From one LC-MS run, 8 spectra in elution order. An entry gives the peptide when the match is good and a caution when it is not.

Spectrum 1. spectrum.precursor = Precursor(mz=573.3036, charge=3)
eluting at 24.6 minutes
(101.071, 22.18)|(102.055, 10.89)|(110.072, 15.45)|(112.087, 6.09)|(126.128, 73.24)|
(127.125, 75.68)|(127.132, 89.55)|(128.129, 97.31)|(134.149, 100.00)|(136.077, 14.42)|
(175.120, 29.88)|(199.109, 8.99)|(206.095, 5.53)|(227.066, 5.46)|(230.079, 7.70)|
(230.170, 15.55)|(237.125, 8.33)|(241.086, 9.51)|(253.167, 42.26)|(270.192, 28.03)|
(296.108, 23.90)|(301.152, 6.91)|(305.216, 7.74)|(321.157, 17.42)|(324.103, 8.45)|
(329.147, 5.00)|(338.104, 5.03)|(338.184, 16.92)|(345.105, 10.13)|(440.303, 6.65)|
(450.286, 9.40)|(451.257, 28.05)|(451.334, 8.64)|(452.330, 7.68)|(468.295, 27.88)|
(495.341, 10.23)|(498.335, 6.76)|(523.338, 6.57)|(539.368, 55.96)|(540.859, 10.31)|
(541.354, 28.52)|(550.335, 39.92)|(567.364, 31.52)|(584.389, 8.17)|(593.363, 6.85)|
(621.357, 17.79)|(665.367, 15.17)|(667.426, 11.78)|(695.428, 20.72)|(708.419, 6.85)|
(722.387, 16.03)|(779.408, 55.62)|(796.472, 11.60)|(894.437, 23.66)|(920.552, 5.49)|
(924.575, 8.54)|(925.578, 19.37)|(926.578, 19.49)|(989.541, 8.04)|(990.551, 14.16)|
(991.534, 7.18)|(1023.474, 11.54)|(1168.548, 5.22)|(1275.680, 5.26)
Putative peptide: IRPTVQEDGGDVIYR, probability 99%
Formula: C74H120N22O25
Calculated mass: 1716.8795 Da
Share of listed intensity explained: 39%
Organism: Mus musculus
Order not fixed by the main ion series: I1-R2, P3-T4, V12-I13
Fragment annotation: [(101.071, "Imm-Q"), (102.055, "Imm-E"), (112.087, "Imm-R-NH3"), (136.077, "Imm-Y"), (175.120, "y1"), (230.079, "internal-DGG"), (253.167, "b2-NH3"), (270.192, "b2"), (321.157, "y2-NH3"), (329.147, "internal-GGDV"), (338.184, "y2"), (345.105, "internal-DGGD"), (450.286, "b4-H2O"), (468.295, "b4"), (539.368, "a5"), (550.335, "y4"), (567.364, "b5"), (665.367, "y5"), (667.426, "a6"), (695.428, "b6"), (722.387, "y6"), (779.408, "y7"), (894.437, "y8"), (1023.474, "y9")]

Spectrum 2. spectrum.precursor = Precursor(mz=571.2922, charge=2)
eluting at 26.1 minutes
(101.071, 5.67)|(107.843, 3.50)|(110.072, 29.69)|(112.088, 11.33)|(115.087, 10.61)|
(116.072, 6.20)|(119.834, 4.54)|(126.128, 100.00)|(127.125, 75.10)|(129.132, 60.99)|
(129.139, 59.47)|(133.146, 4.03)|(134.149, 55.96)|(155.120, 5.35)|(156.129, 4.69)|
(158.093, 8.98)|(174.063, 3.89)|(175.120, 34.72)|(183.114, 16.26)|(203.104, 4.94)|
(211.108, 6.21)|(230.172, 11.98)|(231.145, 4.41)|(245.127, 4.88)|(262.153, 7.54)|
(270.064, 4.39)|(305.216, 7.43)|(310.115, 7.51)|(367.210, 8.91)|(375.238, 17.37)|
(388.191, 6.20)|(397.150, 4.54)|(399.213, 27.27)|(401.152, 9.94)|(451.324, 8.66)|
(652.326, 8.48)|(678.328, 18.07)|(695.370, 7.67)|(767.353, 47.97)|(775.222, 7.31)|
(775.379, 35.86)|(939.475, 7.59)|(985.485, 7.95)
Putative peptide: Q(-nh3)VRPGMDLSR, probability 40%
Fragment annotation: [(112.088, "Imm-R-NH3"), (158.093, "y1-NH3"), (175.120, "y1"), (183.114, "a2"), (211.108, "b2"), (245.127, "y2-NH3"), (262.153, "y2"), (367.210, "b3"), (375.238, "y3"), (388.191, "y7++"), (401.152, "internal-PGMD"), (652.326, "b6"), (678.328, "y6"), (767.353, "b7"), (775.379, "y7")]

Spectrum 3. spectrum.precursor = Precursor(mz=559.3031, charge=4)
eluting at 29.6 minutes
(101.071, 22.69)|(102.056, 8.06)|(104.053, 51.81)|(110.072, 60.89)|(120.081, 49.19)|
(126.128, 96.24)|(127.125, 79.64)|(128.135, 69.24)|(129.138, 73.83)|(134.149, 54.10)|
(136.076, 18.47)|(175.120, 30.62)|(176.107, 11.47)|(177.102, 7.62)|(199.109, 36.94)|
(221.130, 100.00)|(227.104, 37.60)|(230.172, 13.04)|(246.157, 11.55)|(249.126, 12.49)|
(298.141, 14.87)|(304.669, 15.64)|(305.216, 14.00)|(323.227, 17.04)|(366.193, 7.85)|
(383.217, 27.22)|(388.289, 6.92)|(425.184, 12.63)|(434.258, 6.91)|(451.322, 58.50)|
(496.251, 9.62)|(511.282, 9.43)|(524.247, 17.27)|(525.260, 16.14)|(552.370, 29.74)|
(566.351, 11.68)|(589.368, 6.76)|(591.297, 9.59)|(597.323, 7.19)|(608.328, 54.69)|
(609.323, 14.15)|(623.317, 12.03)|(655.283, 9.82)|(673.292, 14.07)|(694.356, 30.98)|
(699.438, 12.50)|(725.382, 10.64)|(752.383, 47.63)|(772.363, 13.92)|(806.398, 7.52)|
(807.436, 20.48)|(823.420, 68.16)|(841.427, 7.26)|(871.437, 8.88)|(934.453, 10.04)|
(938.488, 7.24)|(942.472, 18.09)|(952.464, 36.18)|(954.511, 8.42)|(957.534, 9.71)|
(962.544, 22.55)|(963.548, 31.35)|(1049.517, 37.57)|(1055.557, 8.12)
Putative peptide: no peptide assigned

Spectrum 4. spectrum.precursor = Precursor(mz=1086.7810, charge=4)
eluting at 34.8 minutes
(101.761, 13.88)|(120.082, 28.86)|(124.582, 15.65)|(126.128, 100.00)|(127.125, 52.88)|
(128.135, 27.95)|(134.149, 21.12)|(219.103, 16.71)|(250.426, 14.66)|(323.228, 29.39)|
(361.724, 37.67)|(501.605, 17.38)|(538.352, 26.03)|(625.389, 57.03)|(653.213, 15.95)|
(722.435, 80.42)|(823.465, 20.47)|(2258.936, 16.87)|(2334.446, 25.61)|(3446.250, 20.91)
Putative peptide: unassigned

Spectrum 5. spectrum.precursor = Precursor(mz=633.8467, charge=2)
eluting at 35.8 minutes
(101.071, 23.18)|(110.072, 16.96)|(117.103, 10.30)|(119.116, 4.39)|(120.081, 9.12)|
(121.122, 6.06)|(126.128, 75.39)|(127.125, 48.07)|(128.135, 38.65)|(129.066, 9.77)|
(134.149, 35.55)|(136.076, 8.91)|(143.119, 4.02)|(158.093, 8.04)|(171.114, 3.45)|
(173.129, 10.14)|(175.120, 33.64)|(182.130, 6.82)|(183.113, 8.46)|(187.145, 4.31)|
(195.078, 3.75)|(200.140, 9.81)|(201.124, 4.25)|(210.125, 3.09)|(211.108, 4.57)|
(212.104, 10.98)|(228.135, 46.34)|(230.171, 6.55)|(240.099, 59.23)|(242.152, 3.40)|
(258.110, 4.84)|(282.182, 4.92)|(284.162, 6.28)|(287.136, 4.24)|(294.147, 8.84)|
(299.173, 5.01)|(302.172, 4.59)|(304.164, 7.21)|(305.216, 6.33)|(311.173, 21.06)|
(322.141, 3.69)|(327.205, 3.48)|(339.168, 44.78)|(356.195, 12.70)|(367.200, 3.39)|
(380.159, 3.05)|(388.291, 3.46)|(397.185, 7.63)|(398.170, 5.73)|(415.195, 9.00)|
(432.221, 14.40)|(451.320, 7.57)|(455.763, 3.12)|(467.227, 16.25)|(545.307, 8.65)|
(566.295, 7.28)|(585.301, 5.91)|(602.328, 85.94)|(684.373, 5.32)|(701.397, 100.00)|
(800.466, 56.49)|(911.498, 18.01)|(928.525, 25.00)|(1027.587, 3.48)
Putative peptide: QQ(-nh3)VQVVGLQER, probability 55%; Q(-nh3)QVQVVGLQER, probability 15%
The fragments leave the site open.
Fragment annotation for the first candidate: [(101.071, "a1"), (143.119, "internal-GL-CO"), (158.093, "y1-NH3"), (171.114, "internal-GL"), (175.120, "y1"), (183.113, "internal-Q(-nh3)V-CO"), (200.140, "internal-VQ-CO"), (211.108, "internal-Q(-nh3)V"), (212.104, "a2"), (228.135, "internal-VQ"), (240.099, "b2"), (242.152, "internal-LQ"), (258.110, "internal-QE"), (287.136, "y2-NH3"), (299.173, "internal-GLQ"), (304.164, "y2"), (311.173, "a3"), (322.141, "b3-NH3"), (327.205, "internal-VQV"), (339.168, "b3"), (415.195, "y3-NH3"), (432.221, "y3"), (455.763, "y8-H2O++"), (467.227, "b4"), (545.307, "y4"), (566.295, "b5"), (585.301, "y5-NH3"), (602.328, "y5"), (684.373, "y6-NH3"), (701.397, "y6"), (800.466, "y7"), (911.498, "y8-NH3"), (928.525, "y8"), (1027.587, "y9")]

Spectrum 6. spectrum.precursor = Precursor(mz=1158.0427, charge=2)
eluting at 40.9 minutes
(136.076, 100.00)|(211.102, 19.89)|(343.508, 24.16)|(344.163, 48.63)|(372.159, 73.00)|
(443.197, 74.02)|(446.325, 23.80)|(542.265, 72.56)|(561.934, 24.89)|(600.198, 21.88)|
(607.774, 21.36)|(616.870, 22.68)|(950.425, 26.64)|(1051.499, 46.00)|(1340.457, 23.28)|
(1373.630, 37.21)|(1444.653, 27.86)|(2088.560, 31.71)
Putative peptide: Q(-nh3)PYAVSELAGHQTSAESWGTGR, probability 35%
Fragment annotation: [(136.076, "Imm-Y"), (344.163, "a3"), (372.159, "b3"), (443.197, "b4"), (542.265, "b5"), (1051.499, "y10"), (1373.630, "y13")]

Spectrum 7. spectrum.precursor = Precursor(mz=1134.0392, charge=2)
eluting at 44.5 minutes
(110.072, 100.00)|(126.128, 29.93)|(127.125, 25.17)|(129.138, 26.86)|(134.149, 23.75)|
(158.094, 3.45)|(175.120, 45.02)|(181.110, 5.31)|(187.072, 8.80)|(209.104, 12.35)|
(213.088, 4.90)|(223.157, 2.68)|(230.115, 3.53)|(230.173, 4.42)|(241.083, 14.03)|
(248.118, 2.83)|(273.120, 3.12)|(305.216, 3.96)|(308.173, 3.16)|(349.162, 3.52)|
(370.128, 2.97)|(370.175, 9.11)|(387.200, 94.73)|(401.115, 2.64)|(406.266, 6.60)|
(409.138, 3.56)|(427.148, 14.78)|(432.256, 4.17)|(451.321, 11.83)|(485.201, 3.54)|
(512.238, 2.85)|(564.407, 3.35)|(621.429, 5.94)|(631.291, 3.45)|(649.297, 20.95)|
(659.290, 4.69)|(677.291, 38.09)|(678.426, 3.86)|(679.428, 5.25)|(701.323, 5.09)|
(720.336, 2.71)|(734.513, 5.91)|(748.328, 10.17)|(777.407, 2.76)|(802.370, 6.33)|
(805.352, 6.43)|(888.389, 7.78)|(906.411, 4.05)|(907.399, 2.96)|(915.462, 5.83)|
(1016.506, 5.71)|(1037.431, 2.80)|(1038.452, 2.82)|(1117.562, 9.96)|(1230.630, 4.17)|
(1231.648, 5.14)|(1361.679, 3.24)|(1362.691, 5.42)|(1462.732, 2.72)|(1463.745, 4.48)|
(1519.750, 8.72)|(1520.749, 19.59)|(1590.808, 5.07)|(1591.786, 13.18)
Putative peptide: Q(-nh3)EEGLHAGTMLTTLTAQDPDR, probability 70%
Fragment annotation: [(110.072, "Imm-H"), (158.094, "y1-NH3"), (175.120, "y1"), (181.110, "internal-HA-CO"), (187.072, "internal-EG"), (209.104, "internal-HA"), (213.088, "a2"), (230.115, "internal-AGT"), (241.083, "b2"), (273.120, "y2-NH3"), (308.173, "internal-GLH"), (370.128, "b3"), (370.175, "y3-NH3"), (387.200, "y3"), (409.138, "b4-H2O"), (427.148, "b4"), (485.201, "y4-NH3"), (649.297, "a6"), (659.290, "b6-H2O"), (677.291, "b6"), (701.323, "y6"), (720.336, "a7"), (748.328, "b7"), (802.370, "y7"), (805.352, "b8"), (888.389, "b9-H2O"), (906.411, "b9"), (915.462, "y8"), (1016.506, "y9"), (1037.431, "b10"), (1038.452, "b20-NH3++"), (1117.562, "y10"), (1230.630, "y11"), (1361.679, "y12"), (1462.732, "y13"), (1463.745, "y13 isotope"), (1519.750, "y14"), (1590.808, "y15")]

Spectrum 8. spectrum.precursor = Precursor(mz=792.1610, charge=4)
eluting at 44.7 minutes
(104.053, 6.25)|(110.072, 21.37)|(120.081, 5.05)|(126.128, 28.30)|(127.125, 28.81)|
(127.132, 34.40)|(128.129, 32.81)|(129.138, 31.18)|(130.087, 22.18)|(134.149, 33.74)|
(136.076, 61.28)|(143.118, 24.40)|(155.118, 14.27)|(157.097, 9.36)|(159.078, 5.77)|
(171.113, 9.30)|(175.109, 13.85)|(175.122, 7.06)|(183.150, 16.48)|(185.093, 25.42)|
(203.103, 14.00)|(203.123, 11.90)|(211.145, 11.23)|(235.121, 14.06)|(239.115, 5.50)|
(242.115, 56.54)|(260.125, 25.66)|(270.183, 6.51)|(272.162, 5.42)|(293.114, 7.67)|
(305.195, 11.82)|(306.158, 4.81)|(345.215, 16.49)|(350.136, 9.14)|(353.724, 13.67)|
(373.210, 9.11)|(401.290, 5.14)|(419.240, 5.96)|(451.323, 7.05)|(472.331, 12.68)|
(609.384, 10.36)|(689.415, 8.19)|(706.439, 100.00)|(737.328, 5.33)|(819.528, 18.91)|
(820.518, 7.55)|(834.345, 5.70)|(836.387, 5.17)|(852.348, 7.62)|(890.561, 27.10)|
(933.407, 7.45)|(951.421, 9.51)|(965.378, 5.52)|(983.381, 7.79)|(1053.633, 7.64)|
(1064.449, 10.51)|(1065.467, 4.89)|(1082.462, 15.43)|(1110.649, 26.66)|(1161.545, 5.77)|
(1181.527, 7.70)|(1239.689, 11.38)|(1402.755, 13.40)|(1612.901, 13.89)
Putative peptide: no reliable match

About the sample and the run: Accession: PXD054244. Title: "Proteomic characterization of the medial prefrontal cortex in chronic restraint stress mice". The sample was taken from Mus musculus. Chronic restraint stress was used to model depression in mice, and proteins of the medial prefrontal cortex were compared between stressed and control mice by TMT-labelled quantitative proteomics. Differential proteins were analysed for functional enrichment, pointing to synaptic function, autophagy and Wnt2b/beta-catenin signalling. Recorded for this sample: material: medial prefrontal cortex. For digestion, trypsin was used. Instrument: Orbitrap Fusion Lumos.